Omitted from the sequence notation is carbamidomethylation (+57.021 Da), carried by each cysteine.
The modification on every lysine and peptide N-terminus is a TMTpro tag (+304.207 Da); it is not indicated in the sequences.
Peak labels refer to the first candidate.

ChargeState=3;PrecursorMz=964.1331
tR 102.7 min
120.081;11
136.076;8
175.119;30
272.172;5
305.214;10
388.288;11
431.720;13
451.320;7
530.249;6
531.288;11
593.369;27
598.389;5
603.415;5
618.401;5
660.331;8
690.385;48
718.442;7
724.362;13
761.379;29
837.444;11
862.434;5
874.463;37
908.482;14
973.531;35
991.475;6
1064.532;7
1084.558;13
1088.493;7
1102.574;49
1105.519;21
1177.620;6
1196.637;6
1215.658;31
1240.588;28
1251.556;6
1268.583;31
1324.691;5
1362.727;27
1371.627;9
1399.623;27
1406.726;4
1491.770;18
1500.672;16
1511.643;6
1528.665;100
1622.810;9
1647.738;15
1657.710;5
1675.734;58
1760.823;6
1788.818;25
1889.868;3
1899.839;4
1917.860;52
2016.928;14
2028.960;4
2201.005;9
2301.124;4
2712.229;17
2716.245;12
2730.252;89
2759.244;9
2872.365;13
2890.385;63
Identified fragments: y1 +R at 175.119, y4 +QLD at 531.288, y5 +E at 660.331, y6 +T at 761.379, y7 +L at 874.463, y8 +V at 973.531, y9 +E at 1102.574, y10 +L at 1215.658, y11 +F at 1362.727, y12 +E at 1491.770, y13 +M at 1622.810, y16 +ENY at 2028.960, y18 +GD at 2201.005, b3 +NRN[+0.9840] at 690.385, b5 +GD at 862.434, b5²⁺ at 431.720, b6 +E at 991.475, b7 +N at 1105.519, b8 +Y at 1268.583, b9 +M at 1399.623, b10 +E at 1528.665, b11 +F at 1675.734, b12 +L at 1788.818, b13 +E at 1917.860, b14 +V at 2016.928, y9-H2O at 1084.558, b7-NH3 at 1088.493, b8-NH3 at 1251.556, b10-NH3 at 1511.643, b11-H2O at 1657.710, b13-H2O at 1899.839, a8 at 1240.588, a9 at 1371.627, a10 at 1500.672, a11 at 1647.738, a12 at 1760.823, a13 at 1889.868, precursor at 2890.385, Imm-F at 120.081, Imm-Y at 136.076, cleaved tag at 305.214
Leading candidate: NRN[+0.9840]GDENYMEFLEVLTEQLDR [highly likely, 95%]
Modifications: deamidation on N3; Explained intensity: 76%; Cleavages seen: 15 of 20; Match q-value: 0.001; Source protein: Solute carrier family 12 member 5 (Slc12a5, Q63633); Location: 1103-1123; Taxon: Rattus norvegicus; Order not fixed by the main ion series: N1-N3, G4-D5, Q18-D20

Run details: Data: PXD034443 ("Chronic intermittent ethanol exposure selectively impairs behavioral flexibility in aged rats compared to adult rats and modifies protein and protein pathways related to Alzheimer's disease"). The biological source of the sample is Rattus norvegicus. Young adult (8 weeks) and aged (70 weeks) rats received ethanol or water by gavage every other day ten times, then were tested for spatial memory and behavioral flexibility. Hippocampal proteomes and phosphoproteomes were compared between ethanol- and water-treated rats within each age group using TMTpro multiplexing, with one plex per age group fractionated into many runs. Sample conditions: material: hippocampus; time: aged (70 weeks old at start); tmt mix: ethanol gavage and water gavage rats; fraction: 18. The proteins were cleaved with trypsin. Acquisition was done on Q Exactive HF.